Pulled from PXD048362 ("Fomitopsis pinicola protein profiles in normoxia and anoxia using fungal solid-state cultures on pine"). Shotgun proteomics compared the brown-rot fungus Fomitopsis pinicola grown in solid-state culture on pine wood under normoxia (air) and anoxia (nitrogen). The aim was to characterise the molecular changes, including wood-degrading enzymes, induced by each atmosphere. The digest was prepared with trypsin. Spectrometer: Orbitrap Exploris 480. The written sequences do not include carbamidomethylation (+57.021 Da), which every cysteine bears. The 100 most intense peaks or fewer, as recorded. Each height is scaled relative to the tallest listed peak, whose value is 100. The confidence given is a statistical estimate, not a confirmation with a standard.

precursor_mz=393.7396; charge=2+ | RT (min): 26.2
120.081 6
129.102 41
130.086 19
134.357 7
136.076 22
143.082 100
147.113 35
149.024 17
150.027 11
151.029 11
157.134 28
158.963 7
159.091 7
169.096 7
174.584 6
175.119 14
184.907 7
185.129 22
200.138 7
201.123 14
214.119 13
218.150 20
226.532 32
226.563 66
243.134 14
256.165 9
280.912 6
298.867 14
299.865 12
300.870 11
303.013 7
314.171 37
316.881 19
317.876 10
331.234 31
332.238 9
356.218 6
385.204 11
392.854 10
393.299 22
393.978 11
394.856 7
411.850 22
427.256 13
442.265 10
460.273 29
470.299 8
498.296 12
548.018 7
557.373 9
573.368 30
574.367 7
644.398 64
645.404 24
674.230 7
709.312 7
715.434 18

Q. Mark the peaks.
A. 129.10 (y1-H2O), 130.09 (y1-NH3), 143.08 (b2), 147.11 (y1), 157.13 (AL-CO internal), 185.13 (AL internal), 200.14 (y2-H2O), 201.12 (y2-NH3), 214.12 (b3), 218.15 (y2), 243.13 (LE internal), 256.17 (AAL internal), 314.17 (ALE internal), 331.23 (y3), 332.24 (y3 iso1), 356.22 (LEL internal), 427.26 (ALEL internal), 442.27 (y4-H2O), 460.27 (y4), 644.40 (y6), 645.40 (y6 iso1), 715.43 (y7)

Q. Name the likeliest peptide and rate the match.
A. AAALELAK
Posterior probability: 99%